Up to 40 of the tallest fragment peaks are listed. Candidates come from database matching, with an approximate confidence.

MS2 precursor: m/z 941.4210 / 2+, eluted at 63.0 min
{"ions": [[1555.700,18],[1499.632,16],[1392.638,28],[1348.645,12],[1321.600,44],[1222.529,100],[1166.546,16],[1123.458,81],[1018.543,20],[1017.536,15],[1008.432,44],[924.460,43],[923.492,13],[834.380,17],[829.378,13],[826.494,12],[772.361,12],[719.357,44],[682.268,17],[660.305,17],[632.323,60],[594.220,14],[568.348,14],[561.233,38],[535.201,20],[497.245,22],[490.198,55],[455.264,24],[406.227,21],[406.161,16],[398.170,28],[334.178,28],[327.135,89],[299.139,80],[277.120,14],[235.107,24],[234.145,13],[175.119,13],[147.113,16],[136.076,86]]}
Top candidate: YYYAVVDC[+71.0371]DSPETASK
Certainty: highly likely
Modified residues: propionamide on C8; Chemical formula: C83H120N18O30S; Theoretical neutral mass: 1880.8138 Da; Precursor error: +7.2 ppm; Protein: ESF1 homolog (ESF1, Q9H501); Position in protein: 433-448; Precursor neutral mass: 1880.827 Da; Stretches of unproven order: P11-E12, T13-A14
Fragment matches:
1222.529: y11+
327.135: b2+
136.076: Imm-Y
1123.458: y10+
299.139: a2+
632.323: y6+
490.198: b3+
1008.432: y9+
719.357: y7+
1321.600: y12+
561.233: b4+
398.170: internal YYA
334.178: internal YAV
1392.638: y13+
235.107: internal YA
406.227: y4+
1555.700: y14+
660.305: b5+
834.380: y8+
147.113: y1+
234.145: y2+

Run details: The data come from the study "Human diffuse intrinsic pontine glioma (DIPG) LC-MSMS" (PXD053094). This one is from Homo sapiens. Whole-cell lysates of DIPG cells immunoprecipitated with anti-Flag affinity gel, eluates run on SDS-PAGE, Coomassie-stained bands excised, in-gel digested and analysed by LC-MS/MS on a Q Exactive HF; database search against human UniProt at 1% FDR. Recorded for this sample: material: anti-Flag immunoprecipitate from whole-cell lysate; extract: Flag affinity pull-down, SDS-PAGE gel bands. Protein cleavage by trypsin. MS/MS on Q Exactive HF, fragmentation by HCD.